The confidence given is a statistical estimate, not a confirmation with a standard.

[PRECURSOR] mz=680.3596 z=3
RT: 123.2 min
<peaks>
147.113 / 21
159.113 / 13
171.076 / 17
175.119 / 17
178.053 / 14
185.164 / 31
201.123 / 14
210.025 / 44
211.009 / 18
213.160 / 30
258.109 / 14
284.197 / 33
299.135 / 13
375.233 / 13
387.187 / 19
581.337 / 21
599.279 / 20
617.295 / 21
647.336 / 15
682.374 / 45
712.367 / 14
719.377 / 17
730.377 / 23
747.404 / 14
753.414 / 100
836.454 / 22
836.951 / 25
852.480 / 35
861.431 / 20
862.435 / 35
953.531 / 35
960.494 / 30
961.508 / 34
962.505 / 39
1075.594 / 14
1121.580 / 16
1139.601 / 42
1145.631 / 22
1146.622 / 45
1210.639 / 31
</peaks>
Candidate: STQAASALVAGETVATGTYLK
Match probability: 0.99
Modified residues: none | Chemical formula: C88H147N23O32 | Mass error: -0.6 ppm | Bond coverage: 11 of 20 | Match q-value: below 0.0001 | From protein: RE13370p (Dmel\CG11370, Q9VNS3) | Organism: Drosophila melanogaster | Residues the ladder does not order: S1-S6, G11-E12, G17-L20
Marked peaks:
  753.414 y7
  682.374 y6
  1139.601 y11
  953.531 y9
  852.480 y8
  284.197 int(ALV)
  185.164 int(LV-CO)
  1210.639 y12
  213.160 int(LV)
  730.377 b8
  617.295 b7
  147.113 y1
  581.337 y5
  599.279 b7-H2O
  387.187 int(GETV)
  171.076 b2-H2O
  1121.580 y11-H2O
  712.367 b8-H2O
  258.109 int(AGE)
  201.123 int(TV)
  747.404 y15 2+
  299.135 b3-H2O

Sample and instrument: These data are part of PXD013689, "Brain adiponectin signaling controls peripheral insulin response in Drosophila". The biological source of the sample is Drosophila melanogaster. The sample: material: whole larvae lysate; extract: anti-Myc immunoprecipitation. Protein cleavage by trypsin. Measured on Q Exactive.